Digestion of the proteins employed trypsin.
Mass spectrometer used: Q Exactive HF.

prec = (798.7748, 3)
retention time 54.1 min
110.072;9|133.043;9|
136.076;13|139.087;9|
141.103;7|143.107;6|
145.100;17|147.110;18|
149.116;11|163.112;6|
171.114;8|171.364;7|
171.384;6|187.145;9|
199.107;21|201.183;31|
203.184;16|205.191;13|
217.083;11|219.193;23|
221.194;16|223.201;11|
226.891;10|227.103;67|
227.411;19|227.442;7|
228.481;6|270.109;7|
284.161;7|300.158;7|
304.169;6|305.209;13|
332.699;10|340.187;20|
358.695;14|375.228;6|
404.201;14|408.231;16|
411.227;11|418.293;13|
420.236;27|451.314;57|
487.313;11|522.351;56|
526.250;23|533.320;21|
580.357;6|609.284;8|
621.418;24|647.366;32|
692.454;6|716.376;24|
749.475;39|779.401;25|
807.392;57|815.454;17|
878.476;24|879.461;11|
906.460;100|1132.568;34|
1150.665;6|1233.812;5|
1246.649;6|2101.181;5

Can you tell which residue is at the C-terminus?
It is lysine (K).

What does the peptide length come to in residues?
Residues: 17.

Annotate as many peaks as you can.
451.31  y1
522.35  y2
621.42  y3
692.45  y4
749.48  y5
420.24  b1
533.32  b2
647.37  b3
807.39  b4
906.46  b5
779.40  a4
526.25  internal-PEIAD
133.04  C(cam) immonium
305.21  whole tag

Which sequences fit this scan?
(itraq8)-DLNC(cam)VPEIADTLGAVAK(itraq8)
Assignment confidence: 99%
Runners-up: nothing close

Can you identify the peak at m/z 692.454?
m/z 692.454: y4, the last 4 residues (AVAK), charge 1+.

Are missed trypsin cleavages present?
Zero.